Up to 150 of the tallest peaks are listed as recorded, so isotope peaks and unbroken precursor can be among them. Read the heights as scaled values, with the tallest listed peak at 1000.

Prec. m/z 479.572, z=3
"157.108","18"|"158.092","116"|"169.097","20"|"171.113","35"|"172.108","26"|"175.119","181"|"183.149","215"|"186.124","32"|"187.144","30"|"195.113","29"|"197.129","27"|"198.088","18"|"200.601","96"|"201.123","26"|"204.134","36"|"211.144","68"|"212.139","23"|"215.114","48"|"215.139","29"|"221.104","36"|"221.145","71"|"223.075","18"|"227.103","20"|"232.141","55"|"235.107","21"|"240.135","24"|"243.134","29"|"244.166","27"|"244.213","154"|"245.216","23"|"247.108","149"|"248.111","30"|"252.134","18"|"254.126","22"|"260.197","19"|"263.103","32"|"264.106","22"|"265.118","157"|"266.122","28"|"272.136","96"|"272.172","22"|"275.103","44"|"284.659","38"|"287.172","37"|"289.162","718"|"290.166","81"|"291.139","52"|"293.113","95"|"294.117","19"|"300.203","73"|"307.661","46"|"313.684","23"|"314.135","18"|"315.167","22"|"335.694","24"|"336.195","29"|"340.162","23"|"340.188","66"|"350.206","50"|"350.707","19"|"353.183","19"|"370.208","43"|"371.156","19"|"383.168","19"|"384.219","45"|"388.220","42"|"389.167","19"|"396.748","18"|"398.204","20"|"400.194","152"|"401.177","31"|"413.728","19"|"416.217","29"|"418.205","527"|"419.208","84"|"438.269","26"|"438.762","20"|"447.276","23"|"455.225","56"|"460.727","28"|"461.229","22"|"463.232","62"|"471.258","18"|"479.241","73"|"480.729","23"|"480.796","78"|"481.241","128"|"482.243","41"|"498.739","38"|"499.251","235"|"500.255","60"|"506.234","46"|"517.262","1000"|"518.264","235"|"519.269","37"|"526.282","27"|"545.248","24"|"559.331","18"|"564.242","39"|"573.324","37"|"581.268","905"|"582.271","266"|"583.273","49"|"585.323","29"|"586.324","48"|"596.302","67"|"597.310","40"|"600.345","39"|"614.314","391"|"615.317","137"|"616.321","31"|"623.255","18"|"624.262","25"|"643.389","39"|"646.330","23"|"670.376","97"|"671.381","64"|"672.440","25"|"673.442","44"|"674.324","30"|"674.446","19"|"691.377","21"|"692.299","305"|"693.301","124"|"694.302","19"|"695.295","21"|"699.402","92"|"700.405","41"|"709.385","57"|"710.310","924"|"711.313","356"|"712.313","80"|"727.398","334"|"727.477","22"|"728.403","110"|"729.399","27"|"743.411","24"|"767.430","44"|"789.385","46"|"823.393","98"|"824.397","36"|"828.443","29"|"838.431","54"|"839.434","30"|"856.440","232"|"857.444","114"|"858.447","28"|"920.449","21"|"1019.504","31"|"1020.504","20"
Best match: KGTTEPIEYEGGR, 0.99
Molecular formula: C61H97N17O23 | Share of listed intensity explained: 77% | Bond coverage: 11 of 12 | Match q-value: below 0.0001 | Observed mass: 1435.694 Da
Ion assignments: y(1)+ +R at 175.119 | y(2)+ +G at 232.141 | y(3)+ +G at 289.162 | y(4)+ +E at 418.205 | y(5)+ +Y at 581.268 | y(5)++ at 291.139 | y(6)+ +E at 710.310 | y(7)+ +I at 823.393 | y(8)+ +P at 920.449 | y(8)++ at 460.727 | b(2)+ +KG at 186.124 | b(3)+ +T at 287.172 | b(4)+ +T at 388.220 | b(5)+ +E at 517.262 | b(6)+ +P at 614.314 | b(6)++ at 307.661 | b(7)+ +I at 727.398 | b(8)+ +E at 856.440 | b(9)+ +Y at 1019.504 | y(1)-H2O+ at 157.108 | y(1)-NH3+ at 158.092 | y(2)-NH3+ at 215.114 | y(3)-NH3+ at 272.136 | y(4)-H2O+ at 400.194 | y(4)-NH3+ at 401.177 | y(4)-H2O++ at 200.601 | y(5)-NH3+ at 564.242 | y(6)-H2O+ at 692.299 | b(2)-NH3+ at 169.097 | b(4)-H2O+ at 370.208 | b(5)-H2O+ at 499.251 | b(6)-H2O+ at 596.302 | b(7)-H2O+ at 709.385 | b(8)-H2O+ at 838.431 | a(7)+ at 699.402 | a(8)+ at 828.443 | internal PI-CO at 183.149 | internal PI at 211.144 | internal IE-CO at 215.139 | internal EP at 227.103 | internal IE at 243.134 | internal EY-CO at 265.118 | internal EY-H2O at 275.103 | internal EY at 293.113 | internal EPI at 340.188 | internal GTTE at 389.167 | internal EY-CO isotope at 266.122 | y(3)+ isotope at 290.166 | internal EY isotope at 294.117 | y(4)+ isotope at 419.208 | y(8)++ isotope at 461.229 | b(5)-H2O+ isotope at 500.255 | b(5)+ isotope at 518.264 | b(5)+ 2nd isotope at 519.269 | y(5)+ isotope at 582.271 | y(5)+ 2nd isotope at 583.273 | b(6)-H2O+ isotope at 597.310 | b(6)+ isotope at 615.317 | b(6)+ 2nd isotope at 616.321 | y(6)-H2O+ isotope at 693.301 | y(6)-H2O+ 2nd isotope at 694.302 | a(7)+ isotope at 700.405 | y(6)+ isotope at 711.313 | y(6)+ 2nd isotope at 712.313 | b(7)+ isotope at 728.403 | y(7)+ isotope at 824.397 | b(8)-H2O+ isotope at 839.434 | b(8)+ isotope at 857.444 | b(8)+ 2nd isotope at 858.447 | b(9)+ isotope at 1020.504

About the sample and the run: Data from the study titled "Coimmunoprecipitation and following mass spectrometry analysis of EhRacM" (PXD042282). The origin of the sample is Entamoeba histolytica HM-1:IMSS. Recorded for this sample: strain: HM-1:IMSS; material: trophozoites; genotype: empty vector (pEhEx-HA mock); treatment: DSP crosslinking; medium: BIS medium; extract: anti-HA co-immunoprecipitation eluate. Protease used: trypsin. The data come from Orbitrap Fusion Lumos.